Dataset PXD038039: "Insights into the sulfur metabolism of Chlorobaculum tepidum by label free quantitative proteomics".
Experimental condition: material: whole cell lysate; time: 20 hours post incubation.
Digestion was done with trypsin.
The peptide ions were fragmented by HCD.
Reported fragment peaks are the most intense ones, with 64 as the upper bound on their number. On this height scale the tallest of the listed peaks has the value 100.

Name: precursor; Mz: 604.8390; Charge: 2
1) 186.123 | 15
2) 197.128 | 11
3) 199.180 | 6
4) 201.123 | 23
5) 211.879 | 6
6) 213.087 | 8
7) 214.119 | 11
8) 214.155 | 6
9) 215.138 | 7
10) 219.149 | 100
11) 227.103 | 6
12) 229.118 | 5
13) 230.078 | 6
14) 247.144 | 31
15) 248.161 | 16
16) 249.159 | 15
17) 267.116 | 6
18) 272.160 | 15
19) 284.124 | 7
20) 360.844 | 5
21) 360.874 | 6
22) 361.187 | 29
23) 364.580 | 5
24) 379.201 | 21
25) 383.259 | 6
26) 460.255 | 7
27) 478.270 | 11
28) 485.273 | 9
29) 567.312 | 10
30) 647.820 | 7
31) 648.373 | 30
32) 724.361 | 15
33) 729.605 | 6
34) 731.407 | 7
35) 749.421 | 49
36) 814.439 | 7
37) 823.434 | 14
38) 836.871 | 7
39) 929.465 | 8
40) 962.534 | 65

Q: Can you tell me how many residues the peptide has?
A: 11 residues in total.

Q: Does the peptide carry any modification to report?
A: No modification to report.

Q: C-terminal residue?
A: Lysine, i.e. K.

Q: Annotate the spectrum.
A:
248.161,y2 +TK
379.201,y3 +M
478.270,y4 +V
648.373,y6 +GL
749.421,y7 +T
962.534,y9 +NV
247.144,b2 +FV
361.187,b3 +N
460.255,b4 +V
731.407,b7 +TGL
219.149,a2
186.123,int VN-CO
201.123,int VT
214.119,int VN
272.160,int TGL

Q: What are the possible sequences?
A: FVNVTGLVMTK
Match confidence: high

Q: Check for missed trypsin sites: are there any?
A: No missed sites.

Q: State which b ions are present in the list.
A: b2, b3, b4 and b7.

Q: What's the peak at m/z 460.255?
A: m/z 460.255 represents b4, namely the first 4 residues (FVNV), charge 1+.

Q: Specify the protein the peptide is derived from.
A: Signal recognition particle receptor FtsY (ftsY, Q8KFX0), residues 256 to 266.